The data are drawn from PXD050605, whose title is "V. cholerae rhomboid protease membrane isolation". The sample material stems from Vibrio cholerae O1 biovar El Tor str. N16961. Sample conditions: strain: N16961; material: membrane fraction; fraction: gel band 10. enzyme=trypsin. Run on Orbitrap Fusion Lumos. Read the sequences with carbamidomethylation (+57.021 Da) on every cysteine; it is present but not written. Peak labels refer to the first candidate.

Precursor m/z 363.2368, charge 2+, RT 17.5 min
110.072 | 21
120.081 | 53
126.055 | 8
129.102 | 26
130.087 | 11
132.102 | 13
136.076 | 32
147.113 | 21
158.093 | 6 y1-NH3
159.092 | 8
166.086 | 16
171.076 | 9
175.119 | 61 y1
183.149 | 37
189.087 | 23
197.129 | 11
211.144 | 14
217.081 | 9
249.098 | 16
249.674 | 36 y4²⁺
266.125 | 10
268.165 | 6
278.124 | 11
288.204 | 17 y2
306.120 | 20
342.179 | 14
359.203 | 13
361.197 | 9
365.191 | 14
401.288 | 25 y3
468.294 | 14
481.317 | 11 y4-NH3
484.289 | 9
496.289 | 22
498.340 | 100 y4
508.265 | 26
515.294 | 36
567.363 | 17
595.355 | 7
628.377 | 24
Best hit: AGVPLLR, highly likely
Mods: none
Chemical formula: C33H60N10O8
Precursor mass error: -0.7 ppm
Explained intensity: 31%
Bonds covered: 4 of 6
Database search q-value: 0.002
Protein match: MSHA biogenesis protein MshG (VC_0406, Q9KUV6)
Location: 82-88
Species: Vibrio cholerae
Precursor neutral mass: 724.459 Da
Order taken from the database: A1-V3